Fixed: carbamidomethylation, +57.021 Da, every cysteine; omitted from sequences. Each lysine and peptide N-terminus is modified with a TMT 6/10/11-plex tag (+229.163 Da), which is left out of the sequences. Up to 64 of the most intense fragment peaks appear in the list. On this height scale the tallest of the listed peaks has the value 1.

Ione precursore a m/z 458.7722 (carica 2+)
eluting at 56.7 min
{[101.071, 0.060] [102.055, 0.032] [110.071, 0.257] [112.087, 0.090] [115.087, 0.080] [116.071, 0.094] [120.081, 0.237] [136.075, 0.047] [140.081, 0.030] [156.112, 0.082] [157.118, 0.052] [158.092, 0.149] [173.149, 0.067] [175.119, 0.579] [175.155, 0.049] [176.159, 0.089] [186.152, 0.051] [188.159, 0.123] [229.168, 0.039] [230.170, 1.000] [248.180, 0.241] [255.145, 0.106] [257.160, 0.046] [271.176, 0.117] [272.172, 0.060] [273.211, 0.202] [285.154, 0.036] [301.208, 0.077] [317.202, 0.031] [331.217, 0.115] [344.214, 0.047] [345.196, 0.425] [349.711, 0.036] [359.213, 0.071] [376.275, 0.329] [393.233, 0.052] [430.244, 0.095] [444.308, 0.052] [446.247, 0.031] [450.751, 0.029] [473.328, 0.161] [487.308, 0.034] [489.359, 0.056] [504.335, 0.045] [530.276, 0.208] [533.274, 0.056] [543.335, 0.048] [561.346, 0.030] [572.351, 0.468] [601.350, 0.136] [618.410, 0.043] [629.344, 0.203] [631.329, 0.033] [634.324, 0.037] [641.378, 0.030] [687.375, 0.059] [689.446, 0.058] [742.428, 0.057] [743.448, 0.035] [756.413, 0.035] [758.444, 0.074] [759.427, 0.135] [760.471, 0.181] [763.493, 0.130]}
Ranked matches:
1. N(+0.98)AGGVLR - probable
Mods: deamidation on N1 | Calculated mass: 915.5341 Da | Mass error: -4.6 ppm | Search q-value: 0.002 | Protein match: WAP, Kazal, immunoglobulin, Kunitz and NTR domain-containing protein 2 (WFIKKN2, A0A8C0NKQ9) | Position in protein: 290-296 | Species: Canis lupus | Precursor neutral mass: 915.530 Da | Order not shown by the fragments: A2-G4
Fragment annotation:
{[101.071, 0.060] [n/a] [102.055, 0.032] [n/a] [110.071, 0.257] [n/a] [112.087, 0.090] [imm R-NH3] [115.087, 0.080] [n/a] [116.071, 0.094] [n/a] [120.081, 0.237] [n/a] [136.075, 0.047] [n/a] [140.081, 0.030] [n/a] [156.112, 0.082] [n/a] [157.118, 0.052] [n/a] [158.092, 0.149] [y1-NH3] [173.149, 0.067] [n/a] [175.119, 0.579] [y1] [175.155, 0.049] [n/a] [176.159, 0.089] [n/a] [186.152, 0.051] [n/a] [188.159, 0.123] [n/a] [229.168, 0.039] [n/a] [230.170, 1.000] [tag ion] [248.180, 0.241] [n/a] [255.145, 0.106] [n/a] [257.160, 0.046] [n/a] [271.176, 0.117] [y2-NH3] [272.172, 0.060] [n/a] [273.211, 0.202] [n/a] [285.154, 0.036] [int(AGGV)] [301.208, 0.077] [n/a] [317.202, 0.031] [a1] [331.217, 0.115] [n/a] [344.214, 0.047] [n/a] [345.196, 0.425] [b1] [349.711, 0.036] [n/a] [359.213, 0.071] [n/a] [376.275, 0.329] [n/a] [393.233, 0.052] [n/a] [430.244, 0.095] [n/a] [444.308, 0.052] [n/a] [446.247, 0.031] [n/a] [450.751, 0.029] [n/a] [473.328, 0.161] [n/a] [487.308, 0.034] [n/a] [489.359, 0.056] [n/a] [504.335, 0.045] [n/a] [530.276, 0.208] [b4] [533.274, 0.056] [n/a] [543.335, 0.048] [n/a] [561.346, 0.030] [n/a] [572.351, 0.468] [y6] [601.350, 0.136] [a5] [618.410, 0.043] [n/a] [629.344, 0.203] [b5] [631.329, 0.033] [n/a] [634.324, 0.037] [n/a] [641.378, 0.030] [n/a] [687.375, 0.059] [n/a] [689.446, 0.058] [n/a] [742.428, 0.057] [b6] [743.448, 0.035] [n/a] [756.413, 0.035] [n/a] [758.444, 0.074] [n/a] [759.427, 0.135] [n/a] [760.471, 0.181] [n/a] [763.493, 0.130] [n/a]}

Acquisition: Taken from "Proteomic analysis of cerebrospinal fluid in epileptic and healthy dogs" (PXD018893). The material is from Canis lupus familiaris. Cerebrospinal fluid proteomes of healthy dogs, dogs with idiopathic epilepsy with or without antiepileptic medication, and dogs with seizures due to structural brain abnormalities were compared. Individual samples were TMT-labelled and multiplexed with a pooled internal standard. Sample conditions: material: cerebrospinal fluid. Proteolytic enzyme: trypsin. Instrument used: Q Exactive Plus.